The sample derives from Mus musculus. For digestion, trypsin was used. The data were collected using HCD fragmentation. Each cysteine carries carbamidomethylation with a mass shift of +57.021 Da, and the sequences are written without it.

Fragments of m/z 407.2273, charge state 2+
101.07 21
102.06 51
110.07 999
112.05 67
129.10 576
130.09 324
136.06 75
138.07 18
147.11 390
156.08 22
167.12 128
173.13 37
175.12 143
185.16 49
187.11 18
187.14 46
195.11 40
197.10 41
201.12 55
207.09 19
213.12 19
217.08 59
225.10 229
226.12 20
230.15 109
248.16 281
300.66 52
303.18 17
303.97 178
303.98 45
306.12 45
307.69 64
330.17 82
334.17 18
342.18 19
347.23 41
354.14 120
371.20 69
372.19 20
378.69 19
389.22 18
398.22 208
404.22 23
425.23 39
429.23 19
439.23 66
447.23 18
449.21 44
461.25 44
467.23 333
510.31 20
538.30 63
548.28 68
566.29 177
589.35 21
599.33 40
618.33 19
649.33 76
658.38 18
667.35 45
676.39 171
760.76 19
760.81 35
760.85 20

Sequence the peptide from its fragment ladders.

The neutral mass calculated from the precursor m/z 407.2273 and charge 2+ is 812.440 Da.

y-ion series, C-terminus onward, starting at 19.018 (water plus a proton):
y1 147.11: +128.09 = K
y2 248.16: +101.05 = T
y3 347.23: +99.07 = V
y5 589.35: +242.12 = possibly E + L/I, or K + N, or N + Q
y6 676.39: +87.04 = S
MH+ minus the last y ion: 137.06 = H

b series, N-terminal residue first, counted from a proton (1.007):
b2 225.10: +224.09 = possibly H + S
b3 354.14: +129.04 = E
b4 467.23: +113.09 = L/I
b5 566.29: +99.06 = V
b6 667.35: +101.06 = T
Subtract the last b ion from the whole peptide (MH+, less water): 128.09 = K

The peptide in the match is HSELVTK, at 812.439 Da by calculation. The steps do not tell L from I, so the letters chosen there are not shown by the ladders.

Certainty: 99%
Fragment matches: 147.11: y1, 248.16: y2, 347.23: y3, 589.35: y5, 676.39: y6, 225.10: b2, 354.14: b3, 467.23: b4, 566.29: b5, 667.35: b6, 334.17: b6++, 129.10: y1-H2O, 130.09: y1-NH3, 230.15: y2-H2O, 658.38: y6-H2O, 207.09: b2-H2O, 449.21: b4-H2O, 548.28: b5-H2O, 649.33: b6-H2O, 197.10: a2, 439.23: a4, 538.30: a5, 398.22: precursor-H2O++, 173.13: int(VT-CO), 201.12: int(VT), 217.08: int(SE), 330.17: int(SEL), 429.23: int(SELV), 102.06: imm(E), 110.07: imm(H)